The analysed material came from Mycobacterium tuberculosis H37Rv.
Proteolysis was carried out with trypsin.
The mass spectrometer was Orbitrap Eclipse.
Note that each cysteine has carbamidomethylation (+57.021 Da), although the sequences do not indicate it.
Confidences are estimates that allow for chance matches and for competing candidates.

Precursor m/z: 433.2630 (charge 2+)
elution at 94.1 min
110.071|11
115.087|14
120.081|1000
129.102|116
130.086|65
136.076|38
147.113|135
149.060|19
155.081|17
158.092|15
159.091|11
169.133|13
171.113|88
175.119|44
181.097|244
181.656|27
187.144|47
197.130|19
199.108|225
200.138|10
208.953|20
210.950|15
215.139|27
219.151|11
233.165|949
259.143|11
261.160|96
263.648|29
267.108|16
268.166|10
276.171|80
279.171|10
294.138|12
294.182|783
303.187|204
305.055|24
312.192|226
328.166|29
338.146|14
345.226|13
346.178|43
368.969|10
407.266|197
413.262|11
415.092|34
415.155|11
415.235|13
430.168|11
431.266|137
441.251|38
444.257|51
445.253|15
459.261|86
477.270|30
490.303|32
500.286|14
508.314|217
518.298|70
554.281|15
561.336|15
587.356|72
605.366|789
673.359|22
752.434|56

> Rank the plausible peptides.
  LFPTIFK (99%)

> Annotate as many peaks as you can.
imm F (120.081), y1-H2O (129.102), y1-NH3 (130.086), y1 (147.113), PT-CO internal (171.113), PT-H2O internal (181.097), TI-CO internal (187.144), TI-H2O internal (197.130), PT internal (199.108), TI internal (215.139), a2 (233.165), b2 (261.160), y2-H2O (276.171), y2 (294.182), y5++ (303.187), PTI internal (312.192), FPT-H2O internal (328.166), FPT internal (346.178), y3 (407.266), a4 (431.266), b4-H2O (441.251), b4 (459.261), y4-H2O (490.303), y4 (508.314), y5-H2O (587.356), y5 (605.366), y6 (752.434)

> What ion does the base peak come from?
The m/z 120.081 peak is imm F, meaning the immonium ion of phenylalanine.